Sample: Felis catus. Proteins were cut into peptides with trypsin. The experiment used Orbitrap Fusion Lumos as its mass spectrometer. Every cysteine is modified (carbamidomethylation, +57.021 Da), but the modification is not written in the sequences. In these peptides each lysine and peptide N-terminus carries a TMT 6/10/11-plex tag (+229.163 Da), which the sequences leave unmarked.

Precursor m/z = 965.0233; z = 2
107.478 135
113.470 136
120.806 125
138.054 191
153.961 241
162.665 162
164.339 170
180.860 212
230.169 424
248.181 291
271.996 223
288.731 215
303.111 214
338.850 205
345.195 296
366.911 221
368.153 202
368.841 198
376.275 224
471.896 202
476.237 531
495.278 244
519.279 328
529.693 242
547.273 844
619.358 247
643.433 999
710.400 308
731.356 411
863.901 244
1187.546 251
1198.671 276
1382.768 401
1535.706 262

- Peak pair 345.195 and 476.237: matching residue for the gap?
  For a gap of 131.042, the match is methionine (M), with residue mass 131.040.

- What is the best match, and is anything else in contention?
  DMAPSPETEVPLGK (confidence 99%)

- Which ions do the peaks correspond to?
  y4: 643.433
b3: 547.273
b2: 476.237
whole tag: 230.169
b5: 731.356
y11: 1382.768
a3: 519.279
b1: 345.195
b9: 1187.546
y1: 376.275

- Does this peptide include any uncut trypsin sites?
  The peptide contains none.

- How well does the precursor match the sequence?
  Calc. m/z 965.0238, error -0.5 ppm.